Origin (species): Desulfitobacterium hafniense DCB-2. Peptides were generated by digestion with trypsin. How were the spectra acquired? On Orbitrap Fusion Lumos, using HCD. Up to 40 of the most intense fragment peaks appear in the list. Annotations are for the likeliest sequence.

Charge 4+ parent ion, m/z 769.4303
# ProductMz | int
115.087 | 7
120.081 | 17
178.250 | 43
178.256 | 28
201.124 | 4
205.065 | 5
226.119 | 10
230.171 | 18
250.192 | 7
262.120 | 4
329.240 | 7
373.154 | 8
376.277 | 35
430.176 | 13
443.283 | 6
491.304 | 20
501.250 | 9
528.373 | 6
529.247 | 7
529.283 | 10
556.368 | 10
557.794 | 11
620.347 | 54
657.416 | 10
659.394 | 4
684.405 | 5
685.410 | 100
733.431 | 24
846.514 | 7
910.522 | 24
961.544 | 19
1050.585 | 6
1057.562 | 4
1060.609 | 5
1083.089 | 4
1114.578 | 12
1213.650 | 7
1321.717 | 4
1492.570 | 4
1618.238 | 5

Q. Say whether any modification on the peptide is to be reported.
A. Yes, modified as follows: a TMT 6/10/11-plex tag on the N-terminus, oxidation on M7 and a TMT 6/10/11-plex tag on K25.

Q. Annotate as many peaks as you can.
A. 376.277 is y1 +K(tmt), 491.304 is y2 +D, 620.347 is y3 +E, 733.431 is y4 +I, 846.514 is y5 +L, 961.544 is y6 +D, 1060.609 is y7 +V, 1321.717 is y10 +GGF, 1083.089 is y19^2, 329.240 is b1 +(tmt)-V, 443.283 is b2 +N, 556.368 is b3 +I, 685.410 is b4 +E, 910.522 is b6 +PQ, 1057.562 is b7 +M(ox), 1114.578 is b8 +G, 1213.650 is b9 +V, 1050.585 is b8-64, 528.373 is a3, 657.416 is a4, 205.065 is internal M(ox)G, 226.119 is internal PQ, 262.120 is internal GGF, 373.154 is internal PQM(ox), 430.176 is internal PQM(ox)G, 529.247 is internal PQM(ox)GV, 120.081 is Imm-F, 230.171 is whole tag

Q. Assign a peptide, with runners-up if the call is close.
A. (tmt)-VNIEPQM(ox)GVILGSGLGGFVDLIEDK(tmt) (99%)

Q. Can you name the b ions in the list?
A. b1, b2, b3, b4, b6, b7, b8 and b9.

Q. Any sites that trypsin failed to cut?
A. Zero missed sites.

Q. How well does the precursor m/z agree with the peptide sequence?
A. Theory gives m/z 769.4267; the error is then +4.7 ppm.